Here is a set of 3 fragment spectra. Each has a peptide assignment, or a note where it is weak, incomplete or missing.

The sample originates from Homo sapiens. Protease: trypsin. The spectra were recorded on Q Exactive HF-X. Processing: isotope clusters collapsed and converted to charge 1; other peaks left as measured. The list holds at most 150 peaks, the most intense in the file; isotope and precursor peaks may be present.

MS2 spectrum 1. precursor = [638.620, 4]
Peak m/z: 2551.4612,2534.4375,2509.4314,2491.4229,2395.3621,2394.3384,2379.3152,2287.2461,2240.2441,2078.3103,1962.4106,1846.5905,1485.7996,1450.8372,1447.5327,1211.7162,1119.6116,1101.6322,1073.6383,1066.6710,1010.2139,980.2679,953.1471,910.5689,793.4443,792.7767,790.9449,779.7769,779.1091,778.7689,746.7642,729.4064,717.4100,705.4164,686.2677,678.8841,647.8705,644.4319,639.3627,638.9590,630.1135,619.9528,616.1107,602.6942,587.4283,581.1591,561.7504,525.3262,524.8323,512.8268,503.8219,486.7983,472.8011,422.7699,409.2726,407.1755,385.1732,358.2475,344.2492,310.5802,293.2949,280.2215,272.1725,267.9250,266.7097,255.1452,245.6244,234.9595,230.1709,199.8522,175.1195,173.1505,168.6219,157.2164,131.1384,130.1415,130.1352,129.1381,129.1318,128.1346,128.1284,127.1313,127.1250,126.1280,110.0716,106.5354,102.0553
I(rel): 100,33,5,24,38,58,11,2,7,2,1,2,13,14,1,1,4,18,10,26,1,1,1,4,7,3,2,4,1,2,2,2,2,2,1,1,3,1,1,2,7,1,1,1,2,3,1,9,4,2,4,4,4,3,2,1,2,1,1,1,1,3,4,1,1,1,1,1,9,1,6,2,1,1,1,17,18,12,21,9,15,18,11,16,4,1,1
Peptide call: [TMT6plex]-K[TMT6plex]QQ[Deamidated]QEPTGEPSPK[TMT6plex]RPR - 80%; [TMT6plex]-K[TMT6plex]QQQ[Deamidated]EPTGEPSPK[TMT6plex]RPR - 10%; [TMT6plex]-K[TMT6plex]Q[Deamidated]QQEPTGEPSPK[TMT6plex]RPR - 10%
Species: Homo sapiens
Interpreted peaks, assuming the first: y1 (175.12), y2 (272.17), y7 (1066.67), y11 (1450.84), b1 (587.43), b2²⁺ (358.25), b3²⁺ (422.77), b4²⁺ (486.80), b5 (1101.63), b8²⁺ (678.88), b9 (1485.80), y2-NH3 (255.15), y7-H2O²⁺ (524.83), y7-NH3²⁺ (525.33), y11-NH3²⁺ (717.41), a5 (1073.64), parent (2551.46), int(EPTG) (385.17), immonium E (102.06), tag ion (230.17), tag reporter (126.13), tag reporter (127.13), tag reporter (127.13), tag reporter (128.13), tag reporter (128.13), tag reporter (129.13), tag reporter (129.14), tag reporter (130.14), tag reporter (130.14), tag reporter (131.14)

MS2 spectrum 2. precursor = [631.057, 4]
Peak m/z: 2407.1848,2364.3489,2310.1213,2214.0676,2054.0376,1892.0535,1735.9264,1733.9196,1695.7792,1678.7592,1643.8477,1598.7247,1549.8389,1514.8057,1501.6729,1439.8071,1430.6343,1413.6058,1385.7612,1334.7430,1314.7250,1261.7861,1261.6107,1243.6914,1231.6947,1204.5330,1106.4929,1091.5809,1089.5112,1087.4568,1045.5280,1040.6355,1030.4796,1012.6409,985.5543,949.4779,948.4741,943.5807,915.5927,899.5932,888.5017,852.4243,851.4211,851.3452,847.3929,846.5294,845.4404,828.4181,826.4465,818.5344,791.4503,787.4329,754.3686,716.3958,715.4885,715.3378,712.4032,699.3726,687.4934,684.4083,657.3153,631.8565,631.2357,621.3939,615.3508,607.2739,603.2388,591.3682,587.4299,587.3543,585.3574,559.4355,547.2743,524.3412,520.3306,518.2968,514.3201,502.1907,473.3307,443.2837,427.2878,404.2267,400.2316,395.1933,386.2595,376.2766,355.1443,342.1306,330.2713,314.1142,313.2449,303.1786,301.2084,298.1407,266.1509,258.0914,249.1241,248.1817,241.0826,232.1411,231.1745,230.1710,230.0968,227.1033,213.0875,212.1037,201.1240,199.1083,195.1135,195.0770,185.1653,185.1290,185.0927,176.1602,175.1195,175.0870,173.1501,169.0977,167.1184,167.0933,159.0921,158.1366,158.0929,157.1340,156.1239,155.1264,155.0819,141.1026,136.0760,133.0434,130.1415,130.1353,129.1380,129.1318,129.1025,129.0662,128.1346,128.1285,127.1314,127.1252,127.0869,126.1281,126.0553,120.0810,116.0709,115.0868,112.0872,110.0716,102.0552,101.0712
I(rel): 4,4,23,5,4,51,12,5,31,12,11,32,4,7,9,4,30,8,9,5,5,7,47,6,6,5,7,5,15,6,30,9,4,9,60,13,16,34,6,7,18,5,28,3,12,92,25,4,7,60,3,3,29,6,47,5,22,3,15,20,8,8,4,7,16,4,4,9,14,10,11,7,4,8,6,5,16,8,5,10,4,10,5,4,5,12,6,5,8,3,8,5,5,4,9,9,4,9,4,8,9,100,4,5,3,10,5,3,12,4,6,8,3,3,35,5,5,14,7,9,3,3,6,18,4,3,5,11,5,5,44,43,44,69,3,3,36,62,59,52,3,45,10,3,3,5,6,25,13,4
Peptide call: GGPPC[Carbamidomethyl]K[TMT6plex]PPAPEDEDEAWRQR - 99%
Intensity explained: 41% | Bonds covered: 12 of 19 | Species: Homo sapiens
Interpreted peaks: y1 (175.12), y2 (303.18), y5 (716.40), y6 (845.44), y8 (1089.51), y9 (1204.53), y11 (1430.63), y12 (1501.67), y13 (1598.72), y14 (1695.78), y17 (2310.12), y18 (2407.18), b3 (212.10), b6 (826.45), b9 (1091.58), y1-NH3 (158.09), y5-NH3 (699.37), y6-NH3 (828.42), y11-NH3 (1413.61), y14-NH3 (1678.76), immonium Q (101.07), immonium E (102.06), immonium R-NH3 (112.09), immonium C(cam) (133.04), immonium W (159.09), tag ion (230.17), tag reporter (126.13), tag reporter (127.13), tag reporter (127.13), tag reporter (128.13), tag reporter (128.13), tag reporter (129.13), tag reporter (129.14), tag reporter (130.14), tag reporter (130.14), tag ion+i (231.17)

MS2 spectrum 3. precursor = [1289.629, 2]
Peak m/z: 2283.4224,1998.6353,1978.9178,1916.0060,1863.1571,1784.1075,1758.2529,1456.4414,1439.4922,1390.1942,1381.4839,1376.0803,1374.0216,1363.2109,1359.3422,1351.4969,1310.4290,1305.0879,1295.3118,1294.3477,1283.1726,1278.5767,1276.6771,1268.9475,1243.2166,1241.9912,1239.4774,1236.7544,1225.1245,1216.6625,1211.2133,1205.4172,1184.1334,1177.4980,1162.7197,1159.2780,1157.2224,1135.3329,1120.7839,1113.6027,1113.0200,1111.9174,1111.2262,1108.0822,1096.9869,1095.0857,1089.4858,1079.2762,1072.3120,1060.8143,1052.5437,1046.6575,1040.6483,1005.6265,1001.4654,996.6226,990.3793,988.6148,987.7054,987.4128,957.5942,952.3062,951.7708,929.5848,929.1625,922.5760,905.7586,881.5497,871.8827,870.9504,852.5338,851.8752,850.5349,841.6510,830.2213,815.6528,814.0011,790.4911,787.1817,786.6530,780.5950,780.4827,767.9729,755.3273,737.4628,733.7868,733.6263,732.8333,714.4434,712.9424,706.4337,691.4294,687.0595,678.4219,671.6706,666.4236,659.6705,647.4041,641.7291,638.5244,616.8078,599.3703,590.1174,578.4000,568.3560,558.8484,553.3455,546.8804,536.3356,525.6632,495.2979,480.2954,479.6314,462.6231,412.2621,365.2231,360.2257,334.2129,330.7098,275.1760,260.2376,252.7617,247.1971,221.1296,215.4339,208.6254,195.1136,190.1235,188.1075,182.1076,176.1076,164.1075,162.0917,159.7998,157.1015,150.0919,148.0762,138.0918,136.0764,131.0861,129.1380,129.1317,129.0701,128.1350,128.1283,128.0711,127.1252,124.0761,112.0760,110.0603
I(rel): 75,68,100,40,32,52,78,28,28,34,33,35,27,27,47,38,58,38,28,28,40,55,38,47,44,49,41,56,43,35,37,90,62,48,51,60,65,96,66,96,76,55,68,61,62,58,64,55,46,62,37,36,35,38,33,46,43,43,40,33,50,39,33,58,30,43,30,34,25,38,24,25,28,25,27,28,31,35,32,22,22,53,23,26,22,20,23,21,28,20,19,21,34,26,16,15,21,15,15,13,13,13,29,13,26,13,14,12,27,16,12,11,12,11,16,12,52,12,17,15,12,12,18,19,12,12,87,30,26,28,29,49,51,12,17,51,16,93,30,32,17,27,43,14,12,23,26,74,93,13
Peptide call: [TMT6plex]-MTTSHMNGHVTEESDSEVK[TMT6plex] picked at isotope +1 - 30%
Interpreted peaks: y4 (691.43), b8 (1089.49), b16²⁺ (987.41), tag reporter (127.13), tag reporter (128.13), tag reporter (128.14), tag reporter (129.13), tag reporter (129.14)